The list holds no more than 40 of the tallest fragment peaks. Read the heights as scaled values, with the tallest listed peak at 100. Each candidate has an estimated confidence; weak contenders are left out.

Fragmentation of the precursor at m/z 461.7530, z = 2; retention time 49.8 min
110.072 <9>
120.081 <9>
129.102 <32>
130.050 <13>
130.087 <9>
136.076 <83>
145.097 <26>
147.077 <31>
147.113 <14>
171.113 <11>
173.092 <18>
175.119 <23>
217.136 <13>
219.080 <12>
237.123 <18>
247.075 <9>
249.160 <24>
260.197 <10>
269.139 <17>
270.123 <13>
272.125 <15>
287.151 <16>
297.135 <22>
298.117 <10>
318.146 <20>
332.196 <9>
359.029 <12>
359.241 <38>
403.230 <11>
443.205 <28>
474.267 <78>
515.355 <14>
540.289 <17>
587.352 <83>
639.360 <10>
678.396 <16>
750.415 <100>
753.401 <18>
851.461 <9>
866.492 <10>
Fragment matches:
- 136.076: imm(Y)
- 145.097: a2
- 173.092: b2
- 175.119: y1
- 318.146: b3-H2O
- 359.241: y3
- 474.267: y4
- 587.352: y5
- 750.415: y6
- 851.461: y7
Candidate peptides:
- ATYLDLAR - 99%
Formula: C41H67N11O13
Monoisotopic mass: 921.4920 Da
Error: -0.6 ppm
Share of listed intensity explained: 51%
Observed mass: 921.491 Da
Probably co-isolated: LGVDMLNVHAAGGK [z=3] - y1 147.113, b2 171.113, y4 332.196, y5 403.230, y6 540.289, y7 639.360, y8 753.401

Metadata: The sample was obtained from Moorella thermoacetica ATCC 39073. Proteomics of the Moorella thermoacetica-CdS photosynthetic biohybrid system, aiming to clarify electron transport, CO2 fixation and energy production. Sample details: strain: ATCC 39073. Protease for the digest: trypsin. Note that the data were acquired on Orbitrap Fusion Lumos with HCD fragmentation.